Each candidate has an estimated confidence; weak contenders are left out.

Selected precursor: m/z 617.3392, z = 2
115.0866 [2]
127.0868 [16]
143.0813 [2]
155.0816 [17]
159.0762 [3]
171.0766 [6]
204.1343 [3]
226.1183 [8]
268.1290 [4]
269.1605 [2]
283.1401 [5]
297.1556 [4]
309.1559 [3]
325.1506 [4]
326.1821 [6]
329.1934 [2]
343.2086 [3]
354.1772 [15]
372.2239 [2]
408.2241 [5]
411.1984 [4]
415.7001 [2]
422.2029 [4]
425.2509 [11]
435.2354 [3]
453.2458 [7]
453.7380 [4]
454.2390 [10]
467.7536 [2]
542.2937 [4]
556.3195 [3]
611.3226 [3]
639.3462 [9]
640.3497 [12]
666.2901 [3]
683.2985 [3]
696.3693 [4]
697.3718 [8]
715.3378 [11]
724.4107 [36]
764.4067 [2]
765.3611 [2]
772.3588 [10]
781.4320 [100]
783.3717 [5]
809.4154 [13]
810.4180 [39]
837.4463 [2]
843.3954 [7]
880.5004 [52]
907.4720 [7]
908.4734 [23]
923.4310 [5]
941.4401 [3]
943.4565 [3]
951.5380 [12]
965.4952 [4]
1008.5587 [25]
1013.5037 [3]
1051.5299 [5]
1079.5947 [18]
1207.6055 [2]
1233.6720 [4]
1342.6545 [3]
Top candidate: GPAGAVGPAGAVGPR
Estimated probability: 0.99
Modified residues: none
Cleavages seen: 8 of 14
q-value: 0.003
Termini: one end was not made by the enzyme
Residues whose order the peaks leave open: G1-P2, P8-A9, G10-V12, G13-R15
Interpreted peaks: 329.1934 = y3; 556.3195 = y6; 724.4107 = y8; 781.4320 = y9; 880.5004 = y10; 951.5380 = y11; 1008.5587 = y12; 1079.5947 = y13; 155.0816 = b2; 226.1183 = b3; 283.1401 = b4; 354.1772 = b5; 453.2458 = b6; 764.4067 = y9-NH3; 435.2354 = b6-H2O; 127.0868 = a2; 326.1821 = a5; 425.2509 = a6; 1233.6720 = prec; 297.1556 = PAGA internal

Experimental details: Experimental condition: material: bone; setting: modern reference specimen. The peptides result from digestion with trypsin. Measured on Orbitrap Exploris 480.